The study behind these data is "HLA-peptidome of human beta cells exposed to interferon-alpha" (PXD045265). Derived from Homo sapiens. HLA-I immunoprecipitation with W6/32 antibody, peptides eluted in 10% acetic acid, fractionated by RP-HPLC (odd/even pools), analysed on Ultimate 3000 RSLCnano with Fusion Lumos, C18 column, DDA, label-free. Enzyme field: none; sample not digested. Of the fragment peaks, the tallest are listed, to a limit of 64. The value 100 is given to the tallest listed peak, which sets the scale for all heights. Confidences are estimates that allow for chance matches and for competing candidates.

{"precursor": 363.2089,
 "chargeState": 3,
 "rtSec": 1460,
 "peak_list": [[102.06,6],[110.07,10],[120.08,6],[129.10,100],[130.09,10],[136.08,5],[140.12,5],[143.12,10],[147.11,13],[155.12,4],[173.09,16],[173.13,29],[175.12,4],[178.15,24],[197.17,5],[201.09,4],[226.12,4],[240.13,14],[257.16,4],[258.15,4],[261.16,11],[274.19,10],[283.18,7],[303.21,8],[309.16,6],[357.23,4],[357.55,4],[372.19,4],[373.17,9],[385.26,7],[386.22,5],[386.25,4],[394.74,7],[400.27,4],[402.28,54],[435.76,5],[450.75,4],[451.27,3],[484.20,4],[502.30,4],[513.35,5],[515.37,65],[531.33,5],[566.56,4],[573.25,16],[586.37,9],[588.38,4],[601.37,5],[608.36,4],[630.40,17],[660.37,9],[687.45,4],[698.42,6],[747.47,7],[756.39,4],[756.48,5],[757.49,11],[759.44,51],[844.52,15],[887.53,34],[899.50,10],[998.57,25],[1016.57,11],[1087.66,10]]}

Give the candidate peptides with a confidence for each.
AEKEDIKRV
How sure: very strong, 99%
Alternative assignments: nothing close

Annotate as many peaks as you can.
y2 +RV (274.19), y3 +K (402.28), y4 +I (515.37), y5 +D (630.40), y6 +E (759.44), y7 +K (887.53), y8 +E (1016.57), b2 +AE (201.09), b5 +KED (573.25), y2-NH3 (257.16), y3-NH3 (385.26), y7-NH3^2+ (435.76), y8-H2O (998.57), a2 (173.09), internal-EK-H2O (240.13), internal-EK (258.15), internal-KED (373.17), immonium E (102.06)

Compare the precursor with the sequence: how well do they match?
Against the calculated m/z of 363.2084, the error is +1.4 ppm.

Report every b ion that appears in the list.
b2 and b5.

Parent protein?
Rho guanine nucleotide exchange factor 28 (ARHGEF28, Q8N1W1), residues 315 to 323.

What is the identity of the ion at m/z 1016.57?
m/z 1016.57, ion y8, the last 8 residues (EKEDIKRV), charge 1+.